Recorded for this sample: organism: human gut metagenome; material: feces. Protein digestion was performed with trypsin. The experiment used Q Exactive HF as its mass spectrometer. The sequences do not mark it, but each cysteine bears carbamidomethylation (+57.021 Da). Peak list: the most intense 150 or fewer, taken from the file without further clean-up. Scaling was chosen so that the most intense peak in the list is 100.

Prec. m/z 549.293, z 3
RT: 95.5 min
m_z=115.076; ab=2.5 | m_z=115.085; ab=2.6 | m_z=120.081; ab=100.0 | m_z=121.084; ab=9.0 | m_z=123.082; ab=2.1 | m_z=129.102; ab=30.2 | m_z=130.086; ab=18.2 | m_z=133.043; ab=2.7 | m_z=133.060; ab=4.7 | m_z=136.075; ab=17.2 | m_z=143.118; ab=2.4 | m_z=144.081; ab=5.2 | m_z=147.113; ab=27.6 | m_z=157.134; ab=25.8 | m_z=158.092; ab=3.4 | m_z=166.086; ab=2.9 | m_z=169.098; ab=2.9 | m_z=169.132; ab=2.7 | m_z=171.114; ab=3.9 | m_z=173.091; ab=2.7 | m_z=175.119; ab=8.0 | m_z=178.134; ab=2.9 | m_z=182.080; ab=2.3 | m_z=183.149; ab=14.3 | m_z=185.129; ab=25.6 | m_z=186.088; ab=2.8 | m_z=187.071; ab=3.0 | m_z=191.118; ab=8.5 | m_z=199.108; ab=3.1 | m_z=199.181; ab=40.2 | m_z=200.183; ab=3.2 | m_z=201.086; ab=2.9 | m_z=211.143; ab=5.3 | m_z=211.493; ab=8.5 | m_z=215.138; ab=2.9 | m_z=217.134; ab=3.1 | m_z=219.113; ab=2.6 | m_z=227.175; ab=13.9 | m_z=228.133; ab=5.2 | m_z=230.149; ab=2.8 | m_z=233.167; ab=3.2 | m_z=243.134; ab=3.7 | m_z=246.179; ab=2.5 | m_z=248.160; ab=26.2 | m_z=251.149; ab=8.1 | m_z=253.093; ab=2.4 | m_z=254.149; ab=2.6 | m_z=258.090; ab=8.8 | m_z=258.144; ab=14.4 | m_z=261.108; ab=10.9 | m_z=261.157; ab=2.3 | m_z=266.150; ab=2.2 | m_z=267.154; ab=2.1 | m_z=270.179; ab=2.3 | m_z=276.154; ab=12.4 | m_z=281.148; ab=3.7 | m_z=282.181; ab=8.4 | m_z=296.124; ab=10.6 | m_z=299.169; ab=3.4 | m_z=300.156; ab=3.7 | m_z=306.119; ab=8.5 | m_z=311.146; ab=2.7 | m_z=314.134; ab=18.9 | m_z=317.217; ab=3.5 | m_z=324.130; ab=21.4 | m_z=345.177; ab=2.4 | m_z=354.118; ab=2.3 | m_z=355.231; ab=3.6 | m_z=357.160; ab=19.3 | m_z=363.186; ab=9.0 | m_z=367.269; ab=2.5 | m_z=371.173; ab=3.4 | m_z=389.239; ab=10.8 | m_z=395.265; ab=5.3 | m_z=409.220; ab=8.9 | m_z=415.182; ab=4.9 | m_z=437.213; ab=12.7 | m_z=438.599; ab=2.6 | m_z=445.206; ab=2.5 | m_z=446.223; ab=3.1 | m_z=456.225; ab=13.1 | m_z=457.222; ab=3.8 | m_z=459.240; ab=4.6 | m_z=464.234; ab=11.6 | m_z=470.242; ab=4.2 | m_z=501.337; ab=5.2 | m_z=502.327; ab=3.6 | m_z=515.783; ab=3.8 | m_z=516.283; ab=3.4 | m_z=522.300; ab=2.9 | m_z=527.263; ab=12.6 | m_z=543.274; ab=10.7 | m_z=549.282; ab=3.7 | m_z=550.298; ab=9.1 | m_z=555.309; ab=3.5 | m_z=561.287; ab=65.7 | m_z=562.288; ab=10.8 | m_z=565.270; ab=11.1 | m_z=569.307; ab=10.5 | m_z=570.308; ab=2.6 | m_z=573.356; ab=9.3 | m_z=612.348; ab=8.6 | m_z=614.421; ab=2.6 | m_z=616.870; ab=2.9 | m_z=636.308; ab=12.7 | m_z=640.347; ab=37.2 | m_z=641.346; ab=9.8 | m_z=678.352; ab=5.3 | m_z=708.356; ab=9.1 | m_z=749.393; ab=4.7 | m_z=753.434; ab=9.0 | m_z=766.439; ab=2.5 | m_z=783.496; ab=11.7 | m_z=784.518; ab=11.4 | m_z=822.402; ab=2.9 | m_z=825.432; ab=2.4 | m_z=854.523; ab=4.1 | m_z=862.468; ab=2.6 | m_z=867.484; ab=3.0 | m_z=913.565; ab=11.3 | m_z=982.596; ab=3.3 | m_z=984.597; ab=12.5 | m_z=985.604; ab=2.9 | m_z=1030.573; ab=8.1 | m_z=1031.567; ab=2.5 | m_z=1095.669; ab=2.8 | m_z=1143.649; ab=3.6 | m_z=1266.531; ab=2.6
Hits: {"LPCVVAINAFPTDTK": 0.99}
PTMs: only the fixed ones | Elemental formula: C74H120N18O22S | Theoretical neutral mass: 1644.8545 Da | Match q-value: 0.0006 | Residues the ladder does not order: L1-P2, N8-A9
Labelled peaks:
- 147.113: y1 +K
- 248.160: y2 +T
- 363.186: y3 +D
- 464.234: y4 +T
- 561.287: y5 +P
- 281.148: y5^2
- 708.356: y6 +F
- 211.143: b2 +LP
- 371.173: b3 +C
- 470.242: b4 +V
- 569.307: b5 +V
- 640.347: b6 +A
- 753.434: b7 +I
- 129.102: y1-18
- 130.086: y1-17
- 230.149: y2-18
- 345.177: y3-18
- 173.091: y3-18^2
- 446.223: y4-18
- 183.149: a2
- 612.348: a6
- 549.282: precursor^3
- 270.179: internal VVA
- 296.124: internal PTD-18
- 299.169: internal AIN
- 314.134: internal PTD
- 357.160: internal PCV
- 415.182: internal PTDT
- 456.225: internal PCVV
- 527.263: internal PCVVA
- 120.081: imm(F)
- 133.043: imm(C(cam))
- 121.084: imm(F) iso1
- 457.222: internal PCVV iso1
- 562.288: y5 iso1
- 570.308: b5 iso1
- 641.346: b6 iso1
Apparently also in the isolation window: IAEGLIALAVK/2 at m/z 549.35, with b2 185.129, y2 246.179, y3 317.217, y5 501.337, y6 614.421, y8 784.518, y9 913.565, y10 984.597